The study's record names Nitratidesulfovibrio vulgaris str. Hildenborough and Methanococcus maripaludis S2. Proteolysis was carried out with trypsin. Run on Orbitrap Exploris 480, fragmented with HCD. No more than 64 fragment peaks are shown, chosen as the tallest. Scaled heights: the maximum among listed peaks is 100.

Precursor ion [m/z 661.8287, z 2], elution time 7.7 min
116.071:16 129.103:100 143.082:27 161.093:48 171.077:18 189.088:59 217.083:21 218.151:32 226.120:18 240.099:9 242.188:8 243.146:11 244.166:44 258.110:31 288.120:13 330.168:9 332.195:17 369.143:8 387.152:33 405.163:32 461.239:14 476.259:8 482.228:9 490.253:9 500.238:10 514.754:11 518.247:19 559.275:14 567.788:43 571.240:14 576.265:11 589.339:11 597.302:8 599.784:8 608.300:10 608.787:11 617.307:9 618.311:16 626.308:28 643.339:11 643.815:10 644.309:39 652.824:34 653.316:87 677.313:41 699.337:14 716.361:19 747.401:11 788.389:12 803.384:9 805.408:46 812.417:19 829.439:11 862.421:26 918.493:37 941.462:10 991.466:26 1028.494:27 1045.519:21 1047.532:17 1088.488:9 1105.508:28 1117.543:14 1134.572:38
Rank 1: STSELKTDENKA [near certain]
Modified residues: none
Monoisotopic mass: 1321.6361 Da
Mass error: +5.1 ppm
Intensity explained: 64%
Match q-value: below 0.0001
Organism: Methanococcus maripaludis
Explained peaks:
116.071 16 unassigned
129.103 100 unassigned
143.082 27 unassigned
161.093 48 a2
171.077 18 b2-H2O
189.088 59 b2
217.083 21 internal SE
218.151 32 y2
226.120 18 unassigned
240.099 9 unassigned
242.188 8 internal LK
243.146 11 internal NK
244.166 44 unassigned
258.110 31 b3-H2O
288.120 13 unassigned
330.168 9 internal SEL
332.195 17 y3
369.143 8 unassigned
387.152 33 b4-H2O
405.163 32 b4
461.239 14 y4
476.259 8 unassigned
482.228 9 unassigned
490.253 9 a5
500.238 10 b5-H2O
514.754 11 unassigned
518.247 19 b5
559.275 14 y10-NH3²⁺
567.788 43 y10²⁺
571.240 14 unassigned
576.265 11 y5
589.339 11 unassigned
597.302 8 unassigned
599.784 8 unassigned
608.300 10 b11-H2O²⁺
608.787 11 b11-NH3²⁺
617.307 9 b11²⁺
618.311 16 y11²⁺
626.308 28 unassigned
643.339 11 unassigned
643.815 10 unassigned
644.309 39 unassigned
652.824 34 precursor-H2O²⁺
653.316 87 precursor-NH3²⁺
677.313 41 y6
699.337 14 unassigned
716.361 19 unassigned
747.401 11 b7
788.389 12 y7-NH3
803.384 9 unassigned
805.408 46 y7
812.417 19 unassigned
829.439 11 unassigned
862.421 26 b8
918.493 37 y8
941.462 10 unassigned
991.466 26 b9
1028.494 27 unassigned
1045.519 21 unassigned
1047.532 17 y9
1088.488 9 b10-NH3
1105.508 28 b10
1117.543 14 y10-NH3
1134.572 38 y10